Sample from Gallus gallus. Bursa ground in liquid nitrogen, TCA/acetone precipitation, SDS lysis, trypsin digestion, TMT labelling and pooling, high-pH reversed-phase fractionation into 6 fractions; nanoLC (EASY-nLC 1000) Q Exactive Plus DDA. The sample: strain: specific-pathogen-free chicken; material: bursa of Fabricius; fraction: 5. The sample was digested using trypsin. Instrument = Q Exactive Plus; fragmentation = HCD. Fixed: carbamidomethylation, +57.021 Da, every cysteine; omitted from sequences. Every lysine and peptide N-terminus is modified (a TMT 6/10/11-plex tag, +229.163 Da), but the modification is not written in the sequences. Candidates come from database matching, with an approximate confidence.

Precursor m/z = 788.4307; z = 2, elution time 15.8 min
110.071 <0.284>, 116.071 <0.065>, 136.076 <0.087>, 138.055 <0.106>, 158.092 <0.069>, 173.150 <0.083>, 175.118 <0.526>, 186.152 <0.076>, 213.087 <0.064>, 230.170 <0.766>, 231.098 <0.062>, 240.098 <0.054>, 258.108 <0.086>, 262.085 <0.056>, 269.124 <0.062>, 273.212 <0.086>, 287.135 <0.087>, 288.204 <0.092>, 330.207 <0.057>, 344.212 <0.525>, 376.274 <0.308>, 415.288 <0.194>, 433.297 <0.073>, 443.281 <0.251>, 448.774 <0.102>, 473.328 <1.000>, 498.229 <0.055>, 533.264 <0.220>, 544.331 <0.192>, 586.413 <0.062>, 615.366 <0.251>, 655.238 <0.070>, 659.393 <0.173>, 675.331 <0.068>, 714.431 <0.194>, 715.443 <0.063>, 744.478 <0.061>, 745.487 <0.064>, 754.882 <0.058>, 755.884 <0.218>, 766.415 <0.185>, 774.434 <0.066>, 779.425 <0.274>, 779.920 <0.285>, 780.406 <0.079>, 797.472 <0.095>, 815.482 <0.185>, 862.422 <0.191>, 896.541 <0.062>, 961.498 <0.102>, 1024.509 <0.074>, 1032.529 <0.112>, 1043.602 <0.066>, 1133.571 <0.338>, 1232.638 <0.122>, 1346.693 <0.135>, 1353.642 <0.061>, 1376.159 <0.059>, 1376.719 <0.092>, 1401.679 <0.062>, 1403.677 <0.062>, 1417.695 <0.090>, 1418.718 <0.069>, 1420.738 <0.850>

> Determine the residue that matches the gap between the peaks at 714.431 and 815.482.
Observed difference: 101.051. Matching residue: threonine (T). Residue mass: 101.048.

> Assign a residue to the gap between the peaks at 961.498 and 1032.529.
Peak-to-peak difference 71.031; matches alanine (A), residue mass 71.037.

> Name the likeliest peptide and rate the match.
{"NVTAVTVETQER": "near certain"}

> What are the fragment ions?
y1-NH3 (158.09), y1 (175.12), internal-ET-H2O (213.09), cleaved tag (230.17), internal-ET (231.10), internal-QE-H2O (240.10), internal-QE (258.11), y2-NH3 (287.14), b1 (344.21), a2 (415.29), b2 (443.28), y4 (533.26), b3 (544.33), b4 (615.37), b5 (714.43), precursor-H2O(2+) (779.43), precursor-NH3(2+) (779.92), b6-H2O (797.47), b6 (815.48), y7 (862.42), b7-H2O (896.54), y8 (961.50), y9 (1032.53), b8 (1043.60), y10 (1133.57), y11 (1232.64)